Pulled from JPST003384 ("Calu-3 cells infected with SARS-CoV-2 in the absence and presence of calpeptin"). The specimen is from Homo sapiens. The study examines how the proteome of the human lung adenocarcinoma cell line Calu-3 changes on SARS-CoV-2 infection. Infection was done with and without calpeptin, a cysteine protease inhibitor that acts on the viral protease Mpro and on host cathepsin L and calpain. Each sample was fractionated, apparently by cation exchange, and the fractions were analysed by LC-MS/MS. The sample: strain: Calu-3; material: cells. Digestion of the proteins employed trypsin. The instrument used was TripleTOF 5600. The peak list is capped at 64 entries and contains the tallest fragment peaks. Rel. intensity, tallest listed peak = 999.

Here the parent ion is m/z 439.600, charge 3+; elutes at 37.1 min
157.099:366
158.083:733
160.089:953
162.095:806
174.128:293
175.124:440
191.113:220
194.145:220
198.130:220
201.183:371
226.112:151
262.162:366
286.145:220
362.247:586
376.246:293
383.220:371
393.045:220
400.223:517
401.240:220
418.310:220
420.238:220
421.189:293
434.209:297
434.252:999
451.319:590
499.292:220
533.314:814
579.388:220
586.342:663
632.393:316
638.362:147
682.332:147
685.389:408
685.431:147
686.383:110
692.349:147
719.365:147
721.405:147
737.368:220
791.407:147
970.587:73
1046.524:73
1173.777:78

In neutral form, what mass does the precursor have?
First m/z − 1.00728, then × 3: 1315.778 Da.

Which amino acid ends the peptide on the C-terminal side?
Arginine (R)

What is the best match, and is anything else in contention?
(+304.21)-EVVVSVPQR
Confidence in the match: secure, 99%

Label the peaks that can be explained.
[(286.145, "y2-17"), (400.223, "y3"), (434.252, "b1"), (499.292, "y4"), (533.314, "b2"), (632.393, "b3"), (685.389, "y6")]